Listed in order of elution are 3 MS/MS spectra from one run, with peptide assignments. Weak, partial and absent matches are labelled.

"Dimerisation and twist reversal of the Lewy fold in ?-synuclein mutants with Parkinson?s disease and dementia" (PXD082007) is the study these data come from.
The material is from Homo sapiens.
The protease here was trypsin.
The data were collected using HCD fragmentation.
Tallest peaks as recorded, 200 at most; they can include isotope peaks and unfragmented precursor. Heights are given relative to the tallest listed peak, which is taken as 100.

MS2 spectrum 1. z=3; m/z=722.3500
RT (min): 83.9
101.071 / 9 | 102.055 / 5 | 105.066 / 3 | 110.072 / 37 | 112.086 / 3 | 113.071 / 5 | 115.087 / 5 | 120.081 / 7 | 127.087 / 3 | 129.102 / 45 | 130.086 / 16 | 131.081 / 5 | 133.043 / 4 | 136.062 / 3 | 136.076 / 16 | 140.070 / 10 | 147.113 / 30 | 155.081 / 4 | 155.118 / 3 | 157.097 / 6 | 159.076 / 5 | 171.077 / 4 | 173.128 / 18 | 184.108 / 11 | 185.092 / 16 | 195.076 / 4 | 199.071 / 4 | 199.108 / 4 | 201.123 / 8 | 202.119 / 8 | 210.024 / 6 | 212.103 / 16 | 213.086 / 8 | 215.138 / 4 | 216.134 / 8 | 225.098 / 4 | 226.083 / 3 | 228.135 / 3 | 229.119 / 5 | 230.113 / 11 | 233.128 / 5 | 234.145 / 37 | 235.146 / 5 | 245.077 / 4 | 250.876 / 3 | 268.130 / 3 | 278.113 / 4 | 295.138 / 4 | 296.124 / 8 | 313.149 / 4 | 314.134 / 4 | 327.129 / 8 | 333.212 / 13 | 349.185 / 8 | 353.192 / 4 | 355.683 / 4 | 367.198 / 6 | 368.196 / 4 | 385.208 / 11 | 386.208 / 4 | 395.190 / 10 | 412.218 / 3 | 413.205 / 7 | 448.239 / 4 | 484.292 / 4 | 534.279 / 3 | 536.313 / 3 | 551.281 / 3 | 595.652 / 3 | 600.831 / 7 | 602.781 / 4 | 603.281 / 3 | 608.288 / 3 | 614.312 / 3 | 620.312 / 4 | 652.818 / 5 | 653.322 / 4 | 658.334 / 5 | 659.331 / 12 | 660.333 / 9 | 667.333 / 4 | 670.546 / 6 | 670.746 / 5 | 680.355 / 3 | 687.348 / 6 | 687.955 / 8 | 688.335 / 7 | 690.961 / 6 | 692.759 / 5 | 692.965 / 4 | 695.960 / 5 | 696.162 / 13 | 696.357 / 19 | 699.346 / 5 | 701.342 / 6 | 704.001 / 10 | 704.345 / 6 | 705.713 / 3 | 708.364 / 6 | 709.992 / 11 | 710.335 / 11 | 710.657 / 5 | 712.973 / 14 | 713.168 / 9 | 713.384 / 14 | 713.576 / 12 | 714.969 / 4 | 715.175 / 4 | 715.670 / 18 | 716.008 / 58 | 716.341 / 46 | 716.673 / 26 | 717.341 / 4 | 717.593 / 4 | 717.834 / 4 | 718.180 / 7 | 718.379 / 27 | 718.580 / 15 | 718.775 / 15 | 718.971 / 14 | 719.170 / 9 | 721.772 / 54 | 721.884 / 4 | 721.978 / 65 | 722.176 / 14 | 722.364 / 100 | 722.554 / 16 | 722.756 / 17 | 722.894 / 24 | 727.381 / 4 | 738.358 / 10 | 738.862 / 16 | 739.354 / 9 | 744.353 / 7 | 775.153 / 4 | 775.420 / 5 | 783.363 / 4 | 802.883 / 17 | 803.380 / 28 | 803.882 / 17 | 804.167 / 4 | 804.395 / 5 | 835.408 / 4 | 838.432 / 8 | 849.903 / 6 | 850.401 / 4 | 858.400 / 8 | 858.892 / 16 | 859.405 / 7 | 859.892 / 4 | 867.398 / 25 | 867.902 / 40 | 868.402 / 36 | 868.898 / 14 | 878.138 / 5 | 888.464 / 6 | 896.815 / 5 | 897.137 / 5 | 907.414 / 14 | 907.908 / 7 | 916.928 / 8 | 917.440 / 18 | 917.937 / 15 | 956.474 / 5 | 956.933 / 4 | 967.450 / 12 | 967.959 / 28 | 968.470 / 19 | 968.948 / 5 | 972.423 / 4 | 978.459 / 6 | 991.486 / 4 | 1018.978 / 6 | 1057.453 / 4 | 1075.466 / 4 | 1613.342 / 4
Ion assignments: 147.113 = y1, 234.145 = y2, 333.212 = y3, 448.239 = y4, 659.331 = y6, 602.781 = y10++, 738.358 = y13++, 802.883 = y14++, 867.398 = y15++, 916.928 = y16++, 967.450 = y17++, 230.113 = b2, 858.400 = b15++, 129.102 = y1-H2O, 130.086 = y1-NH3, 216.134 = y2-H2O, 858.892 = y15-NH3++, 212.103 = b2-H2O, 213.086 = b2-NH3, 313.149 = b3-H2O, 314.134 = b3-NH3, 412.218 = b4-H2O, 413.205 = b4-NH3, 907.414 = b16-NH3++, 956.933 = b17-NH3++, 101.071 = a1, 202.119 = a2, 715.670 = parent-H2O+++, 716.008 = parent-NH3+++, 327.129 = int. PND, 102.055 = immonium E, 112.086 = immonium R-NH3, 235.146 = y2 isotope, 603.281 = y10++ isotope, 660.333 = y6 isotope, 716.341 = parent-NH3+++ isotope, 716.673 = parent-NH3+++ 2nd isotope, 738.862 = y13++ isotope, 803.380 = y14++ isotope, 803.882 = y14++ 2nd isotope, 867.902 = y15++ isotope, 868.402 = y15++ 2nd isotope, 868.898 = y15++ 3rd isotope, 907.908 = b16-NH3++ isotope, 967.959 = y17++ isotope
Top candidate: QTTVEETAVEREMPNDVSK isolated at M+2 (99%)

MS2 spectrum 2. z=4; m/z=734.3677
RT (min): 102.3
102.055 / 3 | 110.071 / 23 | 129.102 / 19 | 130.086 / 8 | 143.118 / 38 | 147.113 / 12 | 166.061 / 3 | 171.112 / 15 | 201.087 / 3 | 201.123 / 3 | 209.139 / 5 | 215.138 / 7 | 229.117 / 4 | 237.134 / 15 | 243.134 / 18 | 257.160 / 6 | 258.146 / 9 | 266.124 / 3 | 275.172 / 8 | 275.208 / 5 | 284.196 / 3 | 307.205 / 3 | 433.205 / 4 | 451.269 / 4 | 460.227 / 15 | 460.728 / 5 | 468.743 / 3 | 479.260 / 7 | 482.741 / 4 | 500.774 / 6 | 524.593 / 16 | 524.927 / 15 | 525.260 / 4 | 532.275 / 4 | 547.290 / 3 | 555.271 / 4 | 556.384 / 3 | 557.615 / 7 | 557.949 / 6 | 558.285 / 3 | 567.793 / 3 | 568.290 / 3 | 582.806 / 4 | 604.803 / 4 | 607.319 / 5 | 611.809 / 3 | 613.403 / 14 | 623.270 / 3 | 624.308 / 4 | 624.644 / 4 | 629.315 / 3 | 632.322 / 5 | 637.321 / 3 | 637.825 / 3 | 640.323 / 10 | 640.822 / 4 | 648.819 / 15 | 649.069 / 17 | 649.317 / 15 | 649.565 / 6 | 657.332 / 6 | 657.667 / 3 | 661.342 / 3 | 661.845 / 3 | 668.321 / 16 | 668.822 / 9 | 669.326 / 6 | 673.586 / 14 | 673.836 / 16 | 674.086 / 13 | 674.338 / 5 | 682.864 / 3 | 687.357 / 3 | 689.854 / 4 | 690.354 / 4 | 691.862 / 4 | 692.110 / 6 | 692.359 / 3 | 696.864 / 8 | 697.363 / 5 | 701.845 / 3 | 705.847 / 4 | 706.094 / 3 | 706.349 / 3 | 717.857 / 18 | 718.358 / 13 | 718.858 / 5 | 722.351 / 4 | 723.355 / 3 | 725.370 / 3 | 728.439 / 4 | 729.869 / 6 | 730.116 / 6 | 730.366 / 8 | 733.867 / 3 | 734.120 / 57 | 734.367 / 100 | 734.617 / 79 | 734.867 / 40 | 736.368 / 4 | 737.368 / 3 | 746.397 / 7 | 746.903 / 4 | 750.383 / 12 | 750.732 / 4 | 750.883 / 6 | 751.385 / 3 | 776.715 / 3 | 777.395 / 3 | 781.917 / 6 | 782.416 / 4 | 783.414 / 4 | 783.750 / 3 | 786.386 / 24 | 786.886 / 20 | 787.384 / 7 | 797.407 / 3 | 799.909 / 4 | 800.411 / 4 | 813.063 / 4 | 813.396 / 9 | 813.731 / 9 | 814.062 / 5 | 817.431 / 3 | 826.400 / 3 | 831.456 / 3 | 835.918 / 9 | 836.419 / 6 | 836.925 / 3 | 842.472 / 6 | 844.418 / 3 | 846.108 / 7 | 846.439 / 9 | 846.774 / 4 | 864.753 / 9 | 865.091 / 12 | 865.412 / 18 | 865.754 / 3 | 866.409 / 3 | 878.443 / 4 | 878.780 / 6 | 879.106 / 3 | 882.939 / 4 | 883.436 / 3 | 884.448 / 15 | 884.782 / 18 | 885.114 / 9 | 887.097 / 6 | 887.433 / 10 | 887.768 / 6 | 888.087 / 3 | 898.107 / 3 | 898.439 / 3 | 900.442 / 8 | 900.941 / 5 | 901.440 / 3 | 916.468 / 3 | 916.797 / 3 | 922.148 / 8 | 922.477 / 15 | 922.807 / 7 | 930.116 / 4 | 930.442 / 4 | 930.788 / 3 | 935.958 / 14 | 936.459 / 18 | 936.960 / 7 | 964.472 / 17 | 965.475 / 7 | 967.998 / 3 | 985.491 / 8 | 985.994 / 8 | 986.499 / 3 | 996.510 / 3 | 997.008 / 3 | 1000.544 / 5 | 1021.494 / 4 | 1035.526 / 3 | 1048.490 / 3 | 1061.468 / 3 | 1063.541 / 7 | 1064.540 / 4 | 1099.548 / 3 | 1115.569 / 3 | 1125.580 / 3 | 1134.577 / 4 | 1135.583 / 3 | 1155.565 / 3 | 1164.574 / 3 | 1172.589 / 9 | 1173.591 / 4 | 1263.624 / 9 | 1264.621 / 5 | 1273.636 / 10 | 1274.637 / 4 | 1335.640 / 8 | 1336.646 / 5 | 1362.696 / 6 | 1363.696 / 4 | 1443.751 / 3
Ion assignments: 147.113 = y1, 275.172 = y2, 460.227 = y7++, 1048.490 = y8, 1335.640 = y11, 668.321 = y11++, 717.857 = y12++, 786.386 = y13++, 524.593 = y13+++, 835.918 = y14++, 557.615 = y14+++, 900.442 = y15++, 935.958 = y16++, 624.308 = y16+++, 985.491 = y17++, 657.332 = y17+++, 690.354 = y18+++, 1099.548 = y19++, 864.753 = y22+++, 648.819 = y22++++, 673.586 = y23++++, 705.847 = y24++++, 243.134 = b2, 479.260 = b4, 607.319 = b5, 736.368 = b6, 865.412 = b7, 433.205 = b7++, 964.472 = b8, 482.741 = b8++, 1063.541 = b9, 532.275 = b9++, 1134.577 = b10, 567.793 = b10++, 1263.624 = b11, 1362.696 = b12, 750.383 = b13++, 799.909 = b14++, 887.097 = b23+++, 129.102 = y1-H2O, 130.086 = y1-NH3, 257.160 = y2-H2O, 258.146 = y2-NH3, 1155.565 = y20-NH3++, 215.138 = a2, 451.269 = a4, 734.120 = parent++++, 143.118 = int. VA-CO, 171.112 = int. VA, 201.087 = int. AE, 201.123 = int. TV, 209.139 = int. VH-CO, 229.117 = int. EV, 237.134 = int. VH, 266.124 = int. HQ, 102.055 = immonium E, 110.071 = immonium H, 460.728 = y7++ isotope, 524.927 = y13+++ isotope, 525.260 = y13+++ 2nd isotope, 557.949 = y14+++ isotope, 558.285 = y14+++ 2nd isotope, 568.290 = b10++ isotope, 624.644 = y16+++ isotope, 649.069 = y22++++ isotope, 649.317 = y22++++ 2nd isotope, 649.565 = y22++++ 3rd isotope, 657.667 = y17+++ isotope, 668.822 = y11++ isotope, 669.326 = y11++ 2nd isotope, 673.836 = y23++++ isotope, 674.086 = y23++++ 2nd isotope, 674.338 = y23++++ 3rd isotope, 706.094 = y24++++ isotope, 706.349 = y24++++ 2nd isotope, 718.358 = y12++ isotope, 718.858 = y12++ 2nd isotope, 734.367 = parent++++ isotope, 734.617 = parent++++ 2nd isotope, 734.867 = parent++++ 3rd isotope, 737.368 = b6 isotope, 750.883 = b13++ isotope, 751.385 = b13++ 2nd isotope, 786.886 = y13++ isotope, 787.384 = y13++ 2nd isotope, 800.411 = b14++ isotope, 836.419 = y14++ isotope, 836.925 = y14++ 2nd isotope, 865.091 = y22+++ isotope, 866.409 = b7 isotope, 887.433 = b23+++ isotope, 887.768 = b23+++ 2nd isotope, 900.941 = y15++ isotope, 901.440 = y15++ 2nd isotope, 936.459 = y16++ isotope, 936.960 = y16++ 2nd isotope, 965.475 = b8 isotope, 985.994 = y17++ isotope, 986.499 = y17++ 2nd isotope, 1064.540 = b9 isotope, 1135.583 = b10 isotope, 1264.621 = b11 isotope, 1336.646 = y11 isotope, 1363.696 = b12 isotope
Top candidate: IEVHQEEVVAEVHVSTVEERTEEQK isolated at M+1 (99%)

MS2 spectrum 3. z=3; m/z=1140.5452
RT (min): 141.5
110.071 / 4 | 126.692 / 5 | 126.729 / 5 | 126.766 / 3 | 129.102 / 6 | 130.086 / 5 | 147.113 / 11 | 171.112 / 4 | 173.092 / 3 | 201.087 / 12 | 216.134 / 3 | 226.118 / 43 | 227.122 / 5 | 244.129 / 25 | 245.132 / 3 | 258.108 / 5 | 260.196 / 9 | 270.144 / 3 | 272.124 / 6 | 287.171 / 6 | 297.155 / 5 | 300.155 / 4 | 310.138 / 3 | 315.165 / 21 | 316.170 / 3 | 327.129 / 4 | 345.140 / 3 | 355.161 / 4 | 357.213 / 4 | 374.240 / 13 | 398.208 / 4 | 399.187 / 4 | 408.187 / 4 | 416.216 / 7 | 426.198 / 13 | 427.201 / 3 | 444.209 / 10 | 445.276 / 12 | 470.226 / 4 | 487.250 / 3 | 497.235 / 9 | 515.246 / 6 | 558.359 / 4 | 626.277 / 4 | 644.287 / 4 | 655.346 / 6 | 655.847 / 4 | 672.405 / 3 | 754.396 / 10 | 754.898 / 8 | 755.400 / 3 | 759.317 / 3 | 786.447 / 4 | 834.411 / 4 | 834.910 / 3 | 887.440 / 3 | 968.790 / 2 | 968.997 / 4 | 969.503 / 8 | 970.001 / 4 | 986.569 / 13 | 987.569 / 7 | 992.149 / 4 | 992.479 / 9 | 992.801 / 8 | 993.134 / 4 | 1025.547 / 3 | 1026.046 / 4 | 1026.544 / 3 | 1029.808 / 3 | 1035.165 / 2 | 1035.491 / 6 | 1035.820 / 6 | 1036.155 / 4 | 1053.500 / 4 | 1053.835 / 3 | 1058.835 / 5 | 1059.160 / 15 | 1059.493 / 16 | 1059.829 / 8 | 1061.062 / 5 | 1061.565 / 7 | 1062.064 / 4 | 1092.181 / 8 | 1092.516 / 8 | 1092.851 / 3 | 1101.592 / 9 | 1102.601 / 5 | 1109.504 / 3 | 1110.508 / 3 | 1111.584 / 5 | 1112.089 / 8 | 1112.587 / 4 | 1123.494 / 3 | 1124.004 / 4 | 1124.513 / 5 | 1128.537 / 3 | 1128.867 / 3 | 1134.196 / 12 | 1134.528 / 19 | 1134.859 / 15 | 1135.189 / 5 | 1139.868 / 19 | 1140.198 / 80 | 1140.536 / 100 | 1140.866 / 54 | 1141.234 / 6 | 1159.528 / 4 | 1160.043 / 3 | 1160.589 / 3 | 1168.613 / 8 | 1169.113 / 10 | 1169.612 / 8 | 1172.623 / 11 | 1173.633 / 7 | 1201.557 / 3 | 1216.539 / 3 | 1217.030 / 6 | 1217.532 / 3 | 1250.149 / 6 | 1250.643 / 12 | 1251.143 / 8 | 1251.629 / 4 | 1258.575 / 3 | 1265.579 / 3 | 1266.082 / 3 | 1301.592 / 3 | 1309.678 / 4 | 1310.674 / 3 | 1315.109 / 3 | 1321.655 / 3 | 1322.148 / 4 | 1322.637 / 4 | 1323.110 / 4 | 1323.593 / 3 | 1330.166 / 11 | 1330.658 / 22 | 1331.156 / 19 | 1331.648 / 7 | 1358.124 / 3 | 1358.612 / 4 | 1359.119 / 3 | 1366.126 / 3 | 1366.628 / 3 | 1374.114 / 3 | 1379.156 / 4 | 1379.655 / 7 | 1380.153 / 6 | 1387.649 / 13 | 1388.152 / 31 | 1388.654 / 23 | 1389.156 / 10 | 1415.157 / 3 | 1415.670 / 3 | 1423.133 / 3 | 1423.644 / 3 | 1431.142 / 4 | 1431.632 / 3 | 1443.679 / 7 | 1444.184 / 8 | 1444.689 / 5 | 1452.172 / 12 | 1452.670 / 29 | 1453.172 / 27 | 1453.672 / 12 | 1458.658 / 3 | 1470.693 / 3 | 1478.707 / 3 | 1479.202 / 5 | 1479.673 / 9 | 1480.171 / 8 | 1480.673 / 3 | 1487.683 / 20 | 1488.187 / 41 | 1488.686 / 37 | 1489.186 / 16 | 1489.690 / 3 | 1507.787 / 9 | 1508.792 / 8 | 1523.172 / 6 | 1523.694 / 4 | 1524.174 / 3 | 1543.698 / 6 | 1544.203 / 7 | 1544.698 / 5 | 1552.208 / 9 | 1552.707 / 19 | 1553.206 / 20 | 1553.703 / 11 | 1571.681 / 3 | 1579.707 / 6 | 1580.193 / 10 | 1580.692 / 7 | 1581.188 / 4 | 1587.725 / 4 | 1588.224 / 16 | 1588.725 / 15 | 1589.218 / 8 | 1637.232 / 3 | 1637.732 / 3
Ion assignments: 147.113 = y1, 260.196 = y2, 374.240 = y3, 445.276 = y4, 558.359 = y5, 672.405 = y6, 786.447 = y7, 986.569 = y9, 1101.592 = y10, 1172.623 = y11, 1309.678 = y12, 655.346 = y12++, 1507.787 = y14, 754.396 = y14++, 834.411 = y15++, 968.997 = y17++, 1025.547 = y18++, 1061.062 = y19++, 1111.584 = y20++, 1250.643 = y22++, 1330.658 = y23++, 1388.152 = y24++, 1452.670 = y25++, 1488.187 = y26++, 1552.707 = y27++, 1588.224 = y28++, 1059.160 = y28+++, 1092.181 = y29+++, 244.129 = b3, 315.165 = b4, 444.209 = b5, 515.246 = b6, 644.287 = b7, 759.317 = b8, 1159.528 = b21++, 1217.030 = b22++, 1374.114 = b25++, 1431.142 = b26++, 1487.683 = b27++, 1523.172 = b28++, 129.102 = y1-H2O, 130.086 = y1-NH3, 357.213 = y3-NH3, 1160.589 = y21-NH3++, 1321.655 = y23-H2O++, 1379.156 = y24-H2O++, 1443.679 = y25-H2O++, 1479.202 = y26-H2O++, 1479.673 = y26-NH3++, 1543.698 = y27-H2O++, 1579.707 = y28-NH3++, 226.118 = b3-H2O, 297.155 = b4-H2O, 426.198 = b5-H2O, 497.235 = b6-H2O, 626.277 = b7-H2O, 1571.681 = b29-NH3++, 216.134 = a3, 287.171 = a4, 416.216 = a5, 487.250 = a6, 1134.196 = parent-H2O+++, 1140.198 = parent+++, 171.112 = int. VA, 173.092 = int. TA, 201.087 = int. AE, 272.124 = int. AEA, 300.155 = int. VAE, 110.071 = immonium H, 227.122 = b3-H2O isotope, 245.132 = b3 isotope, 316.170 = b4 isotope, 427.201 = b5-H2O isotope, 655.847 = y12++ isotope, 754.898 = y14++ isotope, 755.400 = y14++ 2nd isotope, 834.910 = y15++ isotope, 969.503 = y17++ isotope, 970.001 = y17++ 2nd isotope, 987.569 = y9 isotope, 1026.046 = y18++ isotope, 1026.544 = y18++ 2nd isotope, 1059.493 = y28+++ isotope, 1059.829 = y28+++ 2nd isotope, 1061.565 = y19++ isotope, 1062.064 = y19++ 2nd isotope, 1092.516 = y29+++ isotope, 1092.851 = y29+++ 2nd isotope, 1102.601 = y10 isotope, 1112.089 = y20++ isotope, 1112.587 = y20++ 2nd isotope, 1134.528 = parent-H2O+++ isotope, 1134.859 = parent-H2O+++ 2nd isotope, 1135.189 = parent-H2O+++ 3rd isotope, 1140.536 = parent+++ isotope, 1140.866 = parent+++ 2nd isotope, 1173.633 = y11 isotope, 1217.532 = b22++ isotope, 1251.143 = y22++ isotope, 1310.674 = y12 isotope, 1322.148 = y23-H2O++ isotope, 1331.156 = y23++ isotope, 1331.648 = y23++ 2nd isotope, 1379.655 = y24-H2O++ isotope, 1380.153 = y24-H2O++ 2nd isotope, 1388.654 = y24++ isotope, 1389.156 = y24++ 2nd isotope, 1431.632 = b26++ isotope, 1444.184 = y25-H2O++ isotope, 1444.689 = y25-H2O++ 2nd isotope, 1453.172 = y25++ isotope, 1453.672 = y25++ 2nd isotope, 1480.171 = y26-NH3++ isotope, 1480.673 = y26-NH3++ 2nd isotope, 1488.686 = y26++ isotope, 1489.186 = y26++ 2nd isotope, 1489.690 = y26++ 3rd isotope, 1508.792 = y14 isotope, 1544.203 = y27-H2O++ isotope, 1544.698 = y27-H2O++ 2nd isotope, 1553.206 = y27++ isotope, 1553.703 = y27++ 2nd isotope, 1588.725 = y28++ isotope, 1589.218 = y28++ 2nd isotope
Top candidate: GSVAEAEDC(cam)YN(deam)TALRLC(cam)PTHADSLNNLANIK isolated at M+1 (45%); or GSVAEAEDC(cam)YNTALRLC(cam)PTHADSLNNLANIK isolated at M+2 (45%)